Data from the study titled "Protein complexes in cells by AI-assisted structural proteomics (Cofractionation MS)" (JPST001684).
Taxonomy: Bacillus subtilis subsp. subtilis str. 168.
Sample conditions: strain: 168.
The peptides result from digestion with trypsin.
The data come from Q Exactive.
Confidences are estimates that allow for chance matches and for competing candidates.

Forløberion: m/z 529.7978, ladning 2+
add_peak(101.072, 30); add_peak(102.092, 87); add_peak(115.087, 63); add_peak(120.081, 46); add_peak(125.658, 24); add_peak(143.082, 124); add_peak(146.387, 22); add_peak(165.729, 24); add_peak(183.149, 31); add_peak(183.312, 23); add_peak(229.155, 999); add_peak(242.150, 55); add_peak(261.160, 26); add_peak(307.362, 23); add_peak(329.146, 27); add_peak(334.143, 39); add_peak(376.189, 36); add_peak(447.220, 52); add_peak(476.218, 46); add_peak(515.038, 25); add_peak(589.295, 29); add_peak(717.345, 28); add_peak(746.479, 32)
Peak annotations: 101.07 -> immonium Q, 115.09 -> a2, 120.08 -> immonium F, 143.08 -> b2, 229.16 -> y2, 242.15 -> int. LQ, 261.16 -> int. FL, 329.15 -> b4, 334.14 -> int. ADF, 376.19 -> int. DFL, 476.22 -> b5, 589.30 -> b6, 717.35 -> b7
Top hit: AAADFLQIPL (99%)
Molecular formula: C50H79N11O14
Calculated monoisotopic mass: 1057.5808 Da
Precursor error: +0.2 ppm
Explained intensity: 82%
Cleavages seen: 6 of 9
Protein: Enolase (eno, P37869)
Neutral mass: 1057.581 Da
Peptide ends: one end was not made by the enzyme